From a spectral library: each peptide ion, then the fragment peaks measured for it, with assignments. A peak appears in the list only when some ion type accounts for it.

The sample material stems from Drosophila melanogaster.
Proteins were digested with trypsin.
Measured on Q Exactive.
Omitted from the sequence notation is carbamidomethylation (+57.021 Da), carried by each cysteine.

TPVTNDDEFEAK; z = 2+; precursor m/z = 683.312
102.055 13 immonium E
129.103 44 y1-18
147.112 35 y1
169.134 46 int PV-28
171.113 55 a2
197.128 48 int PV
199.108 50 b2
201.123 33 y2-17
216.098 31 int TN
218.150 31 y2
280.166 12 b3-18
298.176 48 b3
399.224 14 b4
494.257 20 y4
632.781 19 y11(2+)
674.811 19 parent-17(2+)
967.392 56 y8
1068.435 100 y9
1167.510 23 y10
1168.513 24 y10 iso1
Match confidence: confident, 99%

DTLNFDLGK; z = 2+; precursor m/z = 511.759
120.081 99 immonium F
130.086 47 y1-17
147.113 71 y1
187.144 47 int TL-28
189.086 100 a2
197.127 16 int TL-18
199.071 29 b2-18
204.134 49 y2
215.139 47 int TL
217.081 44 b2
228.134 21 int LN
262.118 16 int NF
312.154 20 b3-18
317.217 61 y3
377.144 22 int NFD
432.244 20 y4
579.311 62 y5
693.353 100 y6
806.434 24 y7
Match confidence: confident, 99%

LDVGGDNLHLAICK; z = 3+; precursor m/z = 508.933
110.072 24 immonium H
129.103 57 y1-18
130.087 31 y1-17
133.043 22 immonium C(cam)
147.113 46 y1
201.124 100 a2
229.118 95 b2
307.143 94 y2
420.228 28 y3
491.262 45 y4
599.304 55 y11(2+)
604.346 40 y5
741.409 48 y6
1197.599 13 y11
Match confidence: confident, 99%

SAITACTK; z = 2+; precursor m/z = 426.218
129.103 31 y1-18
130.086 6 y1-17
131.082 72 a2
133.043 17 immonium C(cam)
147.113 26 y1
159.077 42 b2
187.144 97 int IT-28
215.139 22 int IT
230.150 12 y2-18
248.161 12 y2
408.193 20 y3
479.227 42 y4
580.271 100 y5
693.359 50 y6
Match confidence: confident, 99%

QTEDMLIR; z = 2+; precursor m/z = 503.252
102.055 25 immonium E
175.119 100 y1
288.203 41 y2
401.288 24 y3
457.157 20 b4-17
532.327 35 y4
647.349 41 y5
776.397 20 y6
Match confidence: probable, 90%